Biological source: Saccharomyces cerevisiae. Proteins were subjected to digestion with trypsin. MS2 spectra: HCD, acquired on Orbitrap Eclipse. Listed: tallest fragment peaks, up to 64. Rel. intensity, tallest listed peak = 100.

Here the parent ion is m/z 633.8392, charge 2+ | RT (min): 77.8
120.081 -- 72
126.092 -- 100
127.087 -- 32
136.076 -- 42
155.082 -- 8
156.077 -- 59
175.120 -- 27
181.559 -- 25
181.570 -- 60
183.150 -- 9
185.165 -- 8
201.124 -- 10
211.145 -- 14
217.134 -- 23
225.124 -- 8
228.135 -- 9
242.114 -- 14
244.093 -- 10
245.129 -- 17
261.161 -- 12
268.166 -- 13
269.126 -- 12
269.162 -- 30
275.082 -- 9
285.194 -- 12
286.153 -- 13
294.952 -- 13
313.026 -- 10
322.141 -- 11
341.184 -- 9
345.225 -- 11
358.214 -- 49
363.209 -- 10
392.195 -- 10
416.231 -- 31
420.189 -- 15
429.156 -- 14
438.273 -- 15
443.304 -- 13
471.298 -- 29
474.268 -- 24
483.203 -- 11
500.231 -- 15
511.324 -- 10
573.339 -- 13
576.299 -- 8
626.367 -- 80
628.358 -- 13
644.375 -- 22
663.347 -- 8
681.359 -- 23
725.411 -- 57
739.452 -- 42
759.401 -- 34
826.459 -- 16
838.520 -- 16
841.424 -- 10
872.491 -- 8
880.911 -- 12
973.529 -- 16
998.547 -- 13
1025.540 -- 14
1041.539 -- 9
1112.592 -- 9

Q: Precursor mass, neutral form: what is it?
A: A neutral mass of 1265.664 Da follows from (m/z − 1.00728) × 2.

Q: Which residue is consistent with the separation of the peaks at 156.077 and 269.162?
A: Delta = 113.085; match: leucine or isoleucine (L/I) (residue mass 113.084).

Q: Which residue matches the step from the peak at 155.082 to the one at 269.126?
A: The match is asparagine (N): gap 114.044, residue mass 114.043.

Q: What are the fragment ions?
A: 156.077 = y1; 269.162 = y2; 416.231 = y3; 626.367 = y5; 739.452 = y6; 838.520 = y7; 998.547 = y8; 1112.592 = y9; 155.082 = b2; 269.126 = b3; 429.156 = b4; 127.087 = a2; 358.214 = int. PIF; 471.298 = int. LPIF; 120.081 = immonium F

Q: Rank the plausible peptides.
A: GPNC(+57.02)VLPIFLH (0.99)